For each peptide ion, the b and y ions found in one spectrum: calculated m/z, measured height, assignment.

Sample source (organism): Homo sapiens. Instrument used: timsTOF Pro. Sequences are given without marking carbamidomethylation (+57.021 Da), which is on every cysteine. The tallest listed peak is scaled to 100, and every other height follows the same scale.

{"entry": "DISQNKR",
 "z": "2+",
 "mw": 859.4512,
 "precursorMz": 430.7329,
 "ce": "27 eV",
 "ms2": [[229.118, 2, "b2"], [303.214, 3, "y2"], [316.150, 2, "b3"], [417.257, 16, "y3"], [545.315, 10, "y4"], [632.347, 100, "y5"], [745.432, 3, "y6"]]}

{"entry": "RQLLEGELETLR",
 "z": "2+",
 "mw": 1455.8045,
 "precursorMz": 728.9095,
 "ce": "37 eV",
 "ms2": [[288.203, 72, "y2"], [389.251, 42, "y3"], [511.335, 40, "b4"], [631.377, 30, "y5"], [640.378, 40, "b5"], [697.399, 55, "b6"], [760.420, 28, "y6"], [817.441, 100, "y7"], [826.442, 51, "b7"], [939.526, 24, "b8"], [946.484, 68, "y8"], [1059.568, 38, "y9"], [1068.568, 40, "b9"], [1169.616, 16, "b10"]]}

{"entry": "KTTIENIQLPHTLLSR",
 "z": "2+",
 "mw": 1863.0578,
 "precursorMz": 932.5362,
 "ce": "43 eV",
 "ms2": [[262.151, 25, "y2"], [375.235, 45, "y3"], [444.282, 19, "b4"], [488.319, 16, "y4"], [573.324, 7, "b5"], [589.367, 16, "y5"], [687.367, 6, "b6"], [800.451, 15, "b7"], [823.478, 100, "y7"], [1064.621, 22, "y9"], [1177.705, 7, "y10"], [1291.748, 14, "y11"], [1420.791, 6, "y12"], [1489.837, 6, "b13"]]}

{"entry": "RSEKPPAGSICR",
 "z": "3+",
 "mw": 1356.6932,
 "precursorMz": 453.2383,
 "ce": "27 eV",
 "ms2": [[244.140, 30, "b2"], [299.669, 37, "b5²⁺"], [335.150, 25, "y2"], [373.183, 20, "b3"], [429.219, 34, "y8²⁺"], [448.234, 28, "y3"], [501.278, 100, "b4"], [535.266, 11, "y4"], [592.287, 45, "y5"], [592.298, 19, "b11²⁺"], [598.331, 25, "b5"], [601.303, 23, "y11²⁺"], [663.324, 31, "y6"], [760.377, 52, "y7"], [857.430, 11, "y8"]]}

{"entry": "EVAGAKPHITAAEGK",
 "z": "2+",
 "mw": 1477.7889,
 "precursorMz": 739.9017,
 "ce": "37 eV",
 "ms2": [[204.134, 54, "y2"], [300.155, 26, "b3"], [333.177, 31, "y3"], [357.177, 26, "b4"], [404.214, 27, "y4"], [428.214, 36, "b5"], [475.251, 26, "y5"], [556.309, 26, "b6"], [576.299, 37, "y6"], [653.362, 35, "b7"], [689.383, 20, "y7"], [790.421, 25, "b8"], [826.442, 36, "y8"], [903.505, 47, "b9"], [923.495, 100, "y9"], [1004.552, 18, "b10"], [1051.589, 11, "y10"], [1075.589, 32, "b11"], [1122.627, 33, "y11"], [1146.627, 19, "b12"], [1179.648, 72, "y12"], [1275.669, 7, "b13"]]}

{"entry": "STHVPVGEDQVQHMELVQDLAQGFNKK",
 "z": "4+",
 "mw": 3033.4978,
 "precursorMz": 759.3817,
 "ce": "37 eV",
 "ms2": [[275.208, 34, "y2"], [326.146, 100, "b3"], [389.251, 39, "y3"], [396.722, 34, "y7²⁺"], [425.214, 65, "b4"], [453.264, 33, "y8²⁺"], [510.777, 63, "y9²⁺"], [522.267, 22, "b5"], [525.746, 51, "b10²⁺"], [536.319, 14, "y4"], [574.807, 50, "y10²⁺"], [593.341, 51, "y5"], [621.336, 17, "b6"], [639.310, 16, "b12²⁺"], [678.357, 22, "b7"], [680.883, 31, "y12²⁺"], [707.839, 21, "b13²⁺"], [721.399, 27, "y6"], [745.404, 13, "y13²⁺"], [792.436, 58, "y7"], [837.881, 14, "b15²⁺"], [879.454, 8, "y15²⁺"], [894.423, 34, "b16²⁺"], [905.520, 6, "y8"], [922.427, 19, "b9"], [943.483, 28, "y16²⁺"], [943.957, 17, "b17²⁺"], [1007.986, 40, "b18²⁺"], [1020.547, 25, "y9"], [1050.485, 18, "b10"], [1057.047, 6, "y18²⁺"], [1065.500, 36, "b19²⁺"], [1114.560, 14, "y19²⁺"], [1122.042, 25, "b20²⁺"], [1148.606, 13, "y10"], [1149.553, 26, "b11"], [1157.560, 24, "b21²⁺"], [1207.592, 36, "y21²⁺"], [1247.674, 12, "y11"]]}

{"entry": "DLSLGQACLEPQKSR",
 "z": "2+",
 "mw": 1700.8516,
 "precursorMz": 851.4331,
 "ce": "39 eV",
 "ms2": [[316.150, 100, "b3"], [429.234, 71, "b4"], [486.256, 13, "b5"], [615.357, 67, "y5"], [685.352, 12, "b7"], [744.400, 54, "y6"], [845.382, 35, "b8"], [1087.509, 58, "b10"], [1088.552, 65, "y9"], [1216.610, 56, "y10"], [1273.632, 27, "y11"]]}

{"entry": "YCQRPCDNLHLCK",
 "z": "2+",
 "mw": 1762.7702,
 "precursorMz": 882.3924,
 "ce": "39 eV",
 "ms2": [[307.143, 100, "y2"], [420.228, 29, "y3"], [452.160, 60, "b3"], [557.286, 40, "y4"], [608.261, 49, "b4"], [784.413, 45, "y6"], [980.371, 43, "b7"], [1094.414, 27, "b8"], [1207.498, 33, "b9"], [1457.641, 8, "b11"]]}

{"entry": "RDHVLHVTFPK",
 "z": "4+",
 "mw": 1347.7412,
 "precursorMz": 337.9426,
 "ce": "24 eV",
 "ms2": [[244.166, 50, "y2"], [272.135, 54, "b2"], [391.234, 6, "y3"], [409.194, 100, "b3"], [492.282, 6, "y4"], [508.263, 41, "b4"], [553.299, 32, "b9²⁺"], [591.350, 14, "y5"], [621.347, 67, "b5"], [758.406, 29, "b6"]]}

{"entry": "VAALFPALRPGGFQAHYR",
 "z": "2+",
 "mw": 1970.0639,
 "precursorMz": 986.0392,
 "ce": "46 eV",
 "ms2": [[355.234, 24, "b4"], [783.476, 66, "b8"], [935.448, 11, "y8"], [939.577, 100, "b9"], [1469.776, 23, "y13"]]}

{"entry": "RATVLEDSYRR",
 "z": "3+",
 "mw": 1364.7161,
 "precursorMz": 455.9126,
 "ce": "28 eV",
 "ms2": [[291.161, 37, "y4²⁺"], [329.193, 33, "b3"], [348.675, 41, "y5²⁺"], [393.211, 31, "b7²⁺"], [428.262, 95, "b4"], [436.727, 6, "b8²⁺"], [494.283, 11, "y3"], [519.272, 26, "y8²⁺"], [541.346, 100, "b5"], [569.796, 35, "y9²⁺"], [581.315, 19, "y4"], [596.309, 26, "b10²⁺"], [605.315, 55, "y10²⁺"], [670.388, 43, "b6"], [696.342, 48, "y5"], [785.415, 43, "b7"], [825.385, 11, "y6"], [872.447, 33, "b8"], [1035.510, 15, "b9"], [1037.537, 18, "y8"]]}